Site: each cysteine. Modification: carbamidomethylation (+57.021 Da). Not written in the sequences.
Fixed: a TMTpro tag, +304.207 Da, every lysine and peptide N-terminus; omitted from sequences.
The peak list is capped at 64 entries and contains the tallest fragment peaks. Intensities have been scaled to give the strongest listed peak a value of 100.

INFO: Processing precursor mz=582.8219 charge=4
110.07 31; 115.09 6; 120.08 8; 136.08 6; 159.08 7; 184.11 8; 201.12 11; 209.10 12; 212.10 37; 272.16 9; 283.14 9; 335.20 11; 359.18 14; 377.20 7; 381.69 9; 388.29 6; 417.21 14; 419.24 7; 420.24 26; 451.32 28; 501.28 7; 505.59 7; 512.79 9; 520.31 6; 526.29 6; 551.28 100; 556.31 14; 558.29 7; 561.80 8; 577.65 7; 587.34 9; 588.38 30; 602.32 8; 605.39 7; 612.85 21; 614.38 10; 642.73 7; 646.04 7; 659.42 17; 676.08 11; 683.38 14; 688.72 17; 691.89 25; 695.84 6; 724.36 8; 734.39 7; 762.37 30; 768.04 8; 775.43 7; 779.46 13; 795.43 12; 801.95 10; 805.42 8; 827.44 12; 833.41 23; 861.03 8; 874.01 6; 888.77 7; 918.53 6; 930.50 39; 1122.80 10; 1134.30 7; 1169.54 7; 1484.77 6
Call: DMPNALSALSDLHAHK
Reliability: high
Mods: only the fixed ones | Molecular formula: C89[13C]14H168N24[15N]4O30S | Calculated mass: 2327.2553 Da | Explained intensity: 56% | Backbone bonds with an ion: 11 of 15 | From protein: Hemoglobin subunit alpha (HBA1, P69905) | Species: Homo sapiens | Neutral mass: 2327.258 Da | Specificity: one end was not made by the enzyme | Stretches of unproven order: P3-N4, S7-A8, D11-H13
Fragment ions: 110.07 = H immonium | 159.08 = SA internal | 184.11 = PN-CO internal | 201.12 = LS internal | 209.10 = HA internal | 212.10 = PN internal | 272.16 = ALS internal | 283.14 = PNA internal | 420.24 = b1 | 451.32 = y1 | 512.79 = y6^2 | 551.28 = b2 | 556.31 = y7^2 | 588.38 = y2 | 612.85 = y8^2 | 659.42 = y3 | 683.38 = y10-NH3^2 | 691.89 = y10^2 | 734.39 = a4 | 762.37 = b4 | 775.43 = y12-NH3^2 | 805.42 = a5 | 833.41 = b5

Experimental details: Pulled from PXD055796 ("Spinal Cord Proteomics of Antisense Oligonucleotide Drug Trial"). The sample under study is from Homo sapiens. Post-mortem spinal cord tissue from C9orf72 ALS patients treated with the antisense oligonucleotide BIIB078, untreated C9orf72 ALS cases and controls was profiled by global proteomics to assess target engagement and proteome changes. Samples were TMT-multiplexed in two batches, each fractionated offline by high-pH reversed-phase chromatography. Conditions of this sample: run type: fraction series; material: spinal cord tissue; extract: high-pH reversed-phase peptide fraction; fraction: 06. Protease for the digest: trypsin. Tandem mass spectra were obtained on Orbitrap Astral by means of HCD fragmentation.